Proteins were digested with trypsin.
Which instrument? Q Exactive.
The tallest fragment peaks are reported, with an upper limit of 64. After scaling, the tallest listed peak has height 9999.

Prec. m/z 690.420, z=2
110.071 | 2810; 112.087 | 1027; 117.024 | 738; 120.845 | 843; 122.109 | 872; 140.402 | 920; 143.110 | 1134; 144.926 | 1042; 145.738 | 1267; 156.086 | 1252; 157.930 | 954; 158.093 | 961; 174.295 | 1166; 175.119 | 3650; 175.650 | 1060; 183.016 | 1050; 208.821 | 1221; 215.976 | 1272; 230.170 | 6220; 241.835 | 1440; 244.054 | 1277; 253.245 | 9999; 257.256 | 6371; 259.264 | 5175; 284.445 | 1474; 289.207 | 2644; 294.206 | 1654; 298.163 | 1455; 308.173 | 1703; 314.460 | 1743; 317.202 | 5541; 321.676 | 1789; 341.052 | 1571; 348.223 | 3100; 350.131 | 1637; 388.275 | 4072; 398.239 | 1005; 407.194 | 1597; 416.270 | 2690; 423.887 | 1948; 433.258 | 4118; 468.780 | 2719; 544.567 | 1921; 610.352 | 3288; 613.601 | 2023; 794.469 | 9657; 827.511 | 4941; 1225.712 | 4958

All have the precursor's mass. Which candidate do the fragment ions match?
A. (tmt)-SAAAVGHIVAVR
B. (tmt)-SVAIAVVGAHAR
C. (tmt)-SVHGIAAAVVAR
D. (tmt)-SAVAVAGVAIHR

Choose C, (tmt)-SVHGIAAAVVAR.

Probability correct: 0.99
Fragment assignments: 794.47 b(6)+, 230.17 intact tag, 317.20 b(1)+, 827.51 y(9)+, 433.26 b(7)++, 388.28 a(2)+, 175.12 y(1)+, 610.35 b(4)+, 110.07 imm(H), 468.78 b(8)++, 416.27 b(2)+, 289.21 a(1)+, 308.17 internal HGI, 112.09 imm(R-NH3), 158.09 y(1)-NH3+